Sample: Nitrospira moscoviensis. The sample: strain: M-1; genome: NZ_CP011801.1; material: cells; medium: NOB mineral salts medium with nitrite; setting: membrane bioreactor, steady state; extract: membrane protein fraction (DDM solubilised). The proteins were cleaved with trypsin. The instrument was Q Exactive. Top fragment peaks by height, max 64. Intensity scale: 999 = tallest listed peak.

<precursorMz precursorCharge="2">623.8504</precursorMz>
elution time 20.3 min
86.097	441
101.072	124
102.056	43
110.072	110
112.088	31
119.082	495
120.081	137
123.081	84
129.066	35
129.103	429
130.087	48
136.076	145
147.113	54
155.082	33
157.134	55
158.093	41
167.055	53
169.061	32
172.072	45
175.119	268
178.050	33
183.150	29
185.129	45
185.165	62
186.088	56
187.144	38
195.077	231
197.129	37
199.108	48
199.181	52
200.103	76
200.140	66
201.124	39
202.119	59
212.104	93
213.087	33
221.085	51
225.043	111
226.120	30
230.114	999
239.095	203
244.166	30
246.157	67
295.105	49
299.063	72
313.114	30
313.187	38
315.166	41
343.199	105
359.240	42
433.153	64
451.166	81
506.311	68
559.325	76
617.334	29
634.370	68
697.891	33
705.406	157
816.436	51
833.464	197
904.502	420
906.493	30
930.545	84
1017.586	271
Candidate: TQIAQAQFLAR, probability 99%
Modifications: none
Formula: C55H91N17O16
Calculated monoisotopic mass: 1245.6830 Da
Error: +2.6 ppm
Intensity explained: 54%
Cleavages seen: 9 of 10
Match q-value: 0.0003
Protein: Beta-lactamase (NITMOv2_1479, A0A0K2GAC8)
Location: 172-182
Protein's organism: Nitrospira moscoviensis
Order not fixed by the main ion series: T1-Q2
Identified fragments: 86.10: imm. L/I, 101.07: imm. Q, 112.09: imm. R-NH3, 120.08: imm. F, 157.13: IA-CO internal, 158.09: y1-NH3, 175.12: y1, 185.13: IA internal, 200.10: AQ internal, 202.12: a2, 212.10: b2-H2O, 213.09: b2-NH3, 230.11: b2, 246.16: y2, 313.19: QIA internal, 343.20: b3, 359.24: y3, 506.31: y4, 634.37: y5, 705.41: y6, 816.44: y7-NH3, 833.46: y7, 904.50: y8, 1017.59: y9